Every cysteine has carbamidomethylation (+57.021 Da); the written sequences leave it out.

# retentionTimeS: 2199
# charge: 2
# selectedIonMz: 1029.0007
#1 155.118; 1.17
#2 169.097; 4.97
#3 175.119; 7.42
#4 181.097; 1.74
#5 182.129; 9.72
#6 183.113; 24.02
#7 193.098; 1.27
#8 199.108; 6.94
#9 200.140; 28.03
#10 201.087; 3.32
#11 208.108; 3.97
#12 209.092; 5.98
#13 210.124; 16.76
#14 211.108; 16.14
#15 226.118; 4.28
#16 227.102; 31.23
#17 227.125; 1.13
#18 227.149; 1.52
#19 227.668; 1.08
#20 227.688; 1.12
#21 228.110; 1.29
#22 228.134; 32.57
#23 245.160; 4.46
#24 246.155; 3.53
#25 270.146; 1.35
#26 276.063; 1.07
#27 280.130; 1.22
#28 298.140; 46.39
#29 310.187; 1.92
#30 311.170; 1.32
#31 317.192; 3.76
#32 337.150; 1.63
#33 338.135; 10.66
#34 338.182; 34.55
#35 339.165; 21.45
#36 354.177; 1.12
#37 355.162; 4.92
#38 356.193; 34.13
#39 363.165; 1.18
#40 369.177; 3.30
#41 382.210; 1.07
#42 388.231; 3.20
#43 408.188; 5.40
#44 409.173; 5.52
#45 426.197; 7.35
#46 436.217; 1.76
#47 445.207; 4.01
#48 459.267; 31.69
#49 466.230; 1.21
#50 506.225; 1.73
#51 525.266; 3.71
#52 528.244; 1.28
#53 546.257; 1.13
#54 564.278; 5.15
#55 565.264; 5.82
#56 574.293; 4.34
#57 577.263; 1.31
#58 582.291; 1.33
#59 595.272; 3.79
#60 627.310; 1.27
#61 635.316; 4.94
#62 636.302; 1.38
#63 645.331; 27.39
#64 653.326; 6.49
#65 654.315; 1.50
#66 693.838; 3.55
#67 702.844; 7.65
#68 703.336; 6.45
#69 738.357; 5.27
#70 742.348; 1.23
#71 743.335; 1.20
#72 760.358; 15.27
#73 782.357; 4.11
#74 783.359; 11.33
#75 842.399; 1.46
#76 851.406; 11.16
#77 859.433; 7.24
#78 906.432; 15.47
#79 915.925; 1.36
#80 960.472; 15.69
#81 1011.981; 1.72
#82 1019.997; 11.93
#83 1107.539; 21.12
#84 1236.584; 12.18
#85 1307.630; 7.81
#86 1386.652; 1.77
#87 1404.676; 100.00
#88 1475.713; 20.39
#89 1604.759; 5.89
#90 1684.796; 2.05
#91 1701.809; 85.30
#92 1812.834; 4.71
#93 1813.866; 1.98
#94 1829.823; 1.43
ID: QVQPEAPAEFTVDADAAAAR (prob. 99%)
Monoisotopic mass: 2055.9861 Da
Intensity explained: 87%
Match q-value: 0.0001
From protein: Peptidase, M20E (Gly-X carboxypeptidase) subfamily (MXAN_2289, Q1DA13)
Protein positions: 32-51
Precursor neutral mass: 2055.987 Da
Order taken from the database: Q1-V2
Ions assigned: internal AP (169.097); y1 (175.119); internal PE-CO (199.108); a2 (200.140); internal EA (201.087); internal PE-H2O (209.092); b2-H2O (210.124); b2-NH3 (211.108); internal QP (226.118); internal PE (227.102); b2 (228.134); y2 (246.155); internal PEA-H2O (280.130); internal PEA (298.140); y3 (317.192); internal QPE-H2O (337.150); b3-H2O (338.182); b3-NH3 (339.165); internal QPE (355.162); b3 (356.193); internal EAPA (369.177); y4 (388.231); internal QPEA (426.197); b4-NH3 (436.217); internal PAEF (445.207); y5 (459.267); internal PEAPA (466.230); internal PAEFT (546.257); b5-H2O (564.278); b5-NH3 (565.264); y6 (574.293); b5 (582.291); internal PEAPAE (595.272); b6-H2O (635.316); b6-NH3 (636.302); y7 (645.331); b6 (653.326); y13²⁺ (654.315); y14-H2O²⁺ (693.838); y14²⁺ (702.844); y15²⁺ (738.357); y8-H2O (742.348); y8-NH3 (743.335); y8 (760.358); y9-NH3 (842.399); y17²⁺ (851.406); y9 (859.433); y18-H2O²⁺ (906.432); y10 (960.472); prec-H2O²⁺ (1019.997); y11 (1107.539); y12 (1236.584); y13 (1307.630); y14-H2O (1386.652); y14 (1404.676); y15 (1475.713); y16 (1604.759); y17-NH3 (1684.796); y17 (1701.809); y18-NH3 (1812.834)

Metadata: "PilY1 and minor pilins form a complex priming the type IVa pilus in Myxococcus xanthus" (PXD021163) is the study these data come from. Derived from Myxococcus xanthus DK 1622. Sample conditions: strain: DK1622 derivative. Proteins were proteolysed with trypsin. The mass spectrometer used for acquisition was Q Exactive.